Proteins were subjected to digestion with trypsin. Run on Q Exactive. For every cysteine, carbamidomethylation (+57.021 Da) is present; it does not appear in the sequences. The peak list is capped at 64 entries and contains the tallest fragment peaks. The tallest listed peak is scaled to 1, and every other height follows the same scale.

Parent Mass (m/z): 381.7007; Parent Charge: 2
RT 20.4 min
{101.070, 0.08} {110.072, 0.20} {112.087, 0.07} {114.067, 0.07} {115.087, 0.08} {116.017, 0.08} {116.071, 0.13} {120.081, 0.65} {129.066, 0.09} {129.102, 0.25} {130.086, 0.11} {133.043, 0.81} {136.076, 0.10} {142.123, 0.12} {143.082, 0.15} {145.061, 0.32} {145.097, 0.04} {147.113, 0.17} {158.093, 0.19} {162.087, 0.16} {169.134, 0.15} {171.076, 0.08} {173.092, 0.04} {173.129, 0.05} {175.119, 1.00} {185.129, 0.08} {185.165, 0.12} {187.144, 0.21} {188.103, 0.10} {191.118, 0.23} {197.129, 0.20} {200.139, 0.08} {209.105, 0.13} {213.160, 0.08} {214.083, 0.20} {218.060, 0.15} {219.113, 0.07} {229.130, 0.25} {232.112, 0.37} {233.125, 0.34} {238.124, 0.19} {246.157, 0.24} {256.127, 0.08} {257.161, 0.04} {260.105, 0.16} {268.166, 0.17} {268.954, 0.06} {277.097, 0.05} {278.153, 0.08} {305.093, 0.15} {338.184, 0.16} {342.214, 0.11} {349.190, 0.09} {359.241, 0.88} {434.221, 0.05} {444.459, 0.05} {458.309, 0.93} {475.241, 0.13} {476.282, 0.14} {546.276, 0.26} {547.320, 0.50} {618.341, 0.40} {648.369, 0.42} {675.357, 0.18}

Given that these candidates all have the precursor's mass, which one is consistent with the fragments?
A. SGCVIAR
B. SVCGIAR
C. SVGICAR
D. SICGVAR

Choice A, SGCVIAR.

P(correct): 99%
Assignments: 175.119 -> y1 | 246.157 -> y2 | 359.241 -> y3 | 458.309 -> y4 | 618.341 -> y5 | 675.357 -> y6 | 338.184 -> y6++ | 145.061 -> b2 | 305.093 -> b3 | 158.093 -> y1-NH3 | 229.130 -> y2-NH3 | 342.214 -> y3-NH3 | 277.097 -> a3 | 112.087 -> immonium R-NH3 | 133.043 -> immonium C(cam)